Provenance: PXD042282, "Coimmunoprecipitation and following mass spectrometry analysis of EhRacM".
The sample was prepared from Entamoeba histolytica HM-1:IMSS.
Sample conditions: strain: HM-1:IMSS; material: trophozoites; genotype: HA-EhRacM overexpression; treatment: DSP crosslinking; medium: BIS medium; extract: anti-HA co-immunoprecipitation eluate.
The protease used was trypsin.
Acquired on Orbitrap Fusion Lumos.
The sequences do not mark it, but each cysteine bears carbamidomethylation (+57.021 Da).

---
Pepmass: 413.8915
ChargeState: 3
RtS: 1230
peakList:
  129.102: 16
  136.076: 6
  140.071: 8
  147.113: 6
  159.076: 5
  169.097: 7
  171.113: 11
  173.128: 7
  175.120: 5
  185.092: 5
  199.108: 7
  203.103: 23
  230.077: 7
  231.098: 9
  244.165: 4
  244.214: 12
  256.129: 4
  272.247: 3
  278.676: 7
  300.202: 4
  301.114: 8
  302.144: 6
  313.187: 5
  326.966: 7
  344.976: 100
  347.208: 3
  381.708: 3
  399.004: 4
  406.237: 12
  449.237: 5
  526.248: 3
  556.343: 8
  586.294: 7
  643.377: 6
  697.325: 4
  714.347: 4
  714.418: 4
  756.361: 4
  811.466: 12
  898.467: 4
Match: TEPTPASPSKPK [99%]
Mods: none
Cleavages seen: 7 of 11
Observed mass: 1238.653 Da
Stretches of unproven order: T1-E2, P3-T4, P8-K10
Peaks accounted for: 129.10 [y1-18] | 147.11 [y1] | 203.10 [a2] | 231.10 [b2] | 244.17 [y2] | 256.13 [PAS internal] | 278.68 [y5^2+] | 313.19 [y6-18^2+] | 406.24 [y8^2+] | 526.25 [b5] | 556.34 [y5] | 643.38 [y6] | 714.42 [y7] | 811.47 [y8]